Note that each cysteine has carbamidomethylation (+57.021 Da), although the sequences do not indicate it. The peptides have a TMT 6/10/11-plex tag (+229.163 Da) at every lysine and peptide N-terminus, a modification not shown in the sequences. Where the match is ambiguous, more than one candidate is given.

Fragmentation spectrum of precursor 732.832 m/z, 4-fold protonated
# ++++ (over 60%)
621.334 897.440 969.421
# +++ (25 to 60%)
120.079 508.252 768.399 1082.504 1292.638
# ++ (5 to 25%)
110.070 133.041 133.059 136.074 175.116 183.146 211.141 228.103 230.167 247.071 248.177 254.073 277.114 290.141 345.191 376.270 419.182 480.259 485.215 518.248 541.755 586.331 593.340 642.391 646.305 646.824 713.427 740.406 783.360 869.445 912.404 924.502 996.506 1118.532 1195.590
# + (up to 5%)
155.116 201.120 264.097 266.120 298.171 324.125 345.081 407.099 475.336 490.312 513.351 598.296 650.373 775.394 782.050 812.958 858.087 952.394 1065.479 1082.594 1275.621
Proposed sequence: DYIFEVM[Oxidation]DCSMPLIGEHQVEDR [65%]; or DYIFEVMDCSM[Oxidation]PLIGEHQVEDR [35%]
Measured neutral mass: 2927.299 Da
Fragment ions under the best match: 175.116 = y1 | 290.141 = y2 | 419.182 = y3 | 518.248 = y4 | 646.305 = y5 | 783.360 = y6 | 912.404 = y7 | 969.421 = y8 | 485.215 = y8 2+ | 1082.504 = y9 | 541.755 = y9 2+ | 1195.590 = y10 | 598.296 = y10 2+ | 1292.638 = y11 | 646.824 = y11 2+ | 345.191 = b1 | 508.252 = b2 | 621.334 = b3 | 768.399 = b4 | 897.440 = b5 | 996.506 = b6 | 952.394 = y8-NH3 | 1065.479 = y9-NH3 | 1275.621 = y11-NH3 | 480.259 = a2 | 593.340 = a3 | 740.406 = a4 | 869.445 = a5 | 183.146 = int(PL-CO) | 211.141 = int(PL) | 266.120 = int(HQ) | 277.114 = int(FE) | 324.125 = int(GEH) | 110.070 = imm H | 120.079 = imm F | 133.041 = imm C(cam) | 136.074 = imm Y | 230.167 = whole tag

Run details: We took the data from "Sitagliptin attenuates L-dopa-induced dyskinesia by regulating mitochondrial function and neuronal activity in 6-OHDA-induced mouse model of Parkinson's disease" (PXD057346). The biological material was derived from Mus musculus. Recorded for this sample: run type: fraction series; material: striatum; mixed conditions: vehicle + L-dopa and sitagliptin + L-dopa; fraction: fraction 05. Enzyme: trypsin. Acquisition: HCD on Orbitrap Exploris 240.